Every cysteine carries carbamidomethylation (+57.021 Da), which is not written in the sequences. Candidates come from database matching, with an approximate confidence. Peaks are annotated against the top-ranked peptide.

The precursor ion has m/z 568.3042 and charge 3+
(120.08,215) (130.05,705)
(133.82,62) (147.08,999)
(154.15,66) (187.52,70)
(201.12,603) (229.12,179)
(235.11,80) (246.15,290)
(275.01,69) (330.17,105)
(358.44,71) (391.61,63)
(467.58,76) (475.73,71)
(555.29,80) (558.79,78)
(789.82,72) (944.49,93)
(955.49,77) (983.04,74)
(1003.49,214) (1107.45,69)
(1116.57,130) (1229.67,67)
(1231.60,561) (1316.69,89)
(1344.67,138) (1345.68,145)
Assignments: 147.08 = y1+ +Q, 246.15 = y2+ +V, 229.12 = b2+ +DL, 330.17 = b3+ +T, 955.49 = b9+, 1231.60 = b11+ +FE, 1344.67 = b12+ +L, 130.05 = y1-NH3+, 201.12 = a2+, 1316.69 = a12+, 555.29 = int. PRATE, 120.08 = Imm-F, 1345.68 = b12+ isotope
Leading candidate: DLTAPRATEFELLVQ (secure, 99%)
Mods: none
Chemical formula: C76H123N19O25
Monoisotopic mass: 1701.8938 Da
Share of listed intensity explained: 75%
Bond coverage: 7 of 14
Measured neutral mass: 1701.891 Da
Order not fixed by the main ion series: D1-L2, A4-E9, F10-E11

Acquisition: Sample species: Trichoplusia ni. Sample details: strain: High Five cells; material: purified recombinant human UBR4/KCMF1/CALM1 complex with copurified insect proteins; extract: HisTrap affinity and size-exclusion purification. Protein digestion was performed with Asp-N. Note that the data were acquired on Orbitrap Exploris 480 with HCD fragmentation.